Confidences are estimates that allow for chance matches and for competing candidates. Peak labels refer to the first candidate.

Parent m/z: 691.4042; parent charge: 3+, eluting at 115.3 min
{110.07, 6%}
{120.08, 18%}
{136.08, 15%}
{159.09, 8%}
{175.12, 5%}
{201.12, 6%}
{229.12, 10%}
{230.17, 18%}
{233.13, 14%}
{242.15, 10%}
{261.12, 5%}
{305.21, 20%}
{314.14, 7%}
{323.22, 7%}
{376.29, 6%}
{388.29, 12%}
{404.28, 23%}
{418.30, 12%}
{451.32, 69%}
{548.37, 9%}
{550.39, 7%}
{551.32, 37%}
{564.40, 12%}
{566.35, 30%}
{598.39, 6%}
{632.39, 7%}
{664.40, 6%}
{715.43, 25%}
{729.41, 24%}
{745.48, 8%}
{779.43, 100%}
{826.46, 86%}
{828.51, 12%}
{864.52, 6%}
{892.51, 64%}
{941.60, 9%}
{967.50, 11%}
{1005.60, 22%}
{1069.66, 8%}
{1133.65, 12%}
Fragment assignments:
  451.32 y1 +K(+304.21)
  566.35 y2 +D
  729.41 y3 +Y
  826.46 y4 +P
  404.28 b1 +(+304.21)-V
  551.32 b2 +M(+15.99)
  664.40 b3 +L
  779.43 b4 +D
  892.51 b5 +L
  1005.60 b6 +L
  1133.65 b7 +Q
  715.43 b4-CH4SO
  828.51 b5-CH4SO
  941.60 b6-CH4SO
  1069.66 b7-CH4SO
  376.29 a1
  864.52 a5
  201.12 int LD-CO
  229.12 int LD
  233.13 int PY-CO
  242.15 int LQ
  261.12 int PY
  136.08 imm(Y)
  305.21 tag ion
Possible peptides:
* (+304.21)-VM(+15.99)LDLLQIPYDK(+304.21) - firm
Modifications: a TMTpro tag on the N-terminus, oxidation on M2 and a TMTpro tag on K12 | Molecular formula: C83[13C]14H160N16[15N]4O26S | Share of listed intensity explained: 80% | Cleavages seen: 11 of 11 | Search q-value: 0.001 | Protein: Inositol 1,4,5-trisphosphate-gated calcium channel ITPR3 (Itpr3, P70227) | Position in protein: 1205-1216 | Species: Mus musculus | Precursor neutral mass: 2071.191 Da

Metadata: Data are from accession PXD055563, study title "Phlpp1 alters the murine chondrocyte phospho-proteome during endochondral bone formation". In terms of species, the sample is from Mus musculus. The sample: material: chondrocytes; extract: total protein (unenriched); fraction: 02. Digestion protease: trypsin. MS used: Orbitrap Fusion Lumos.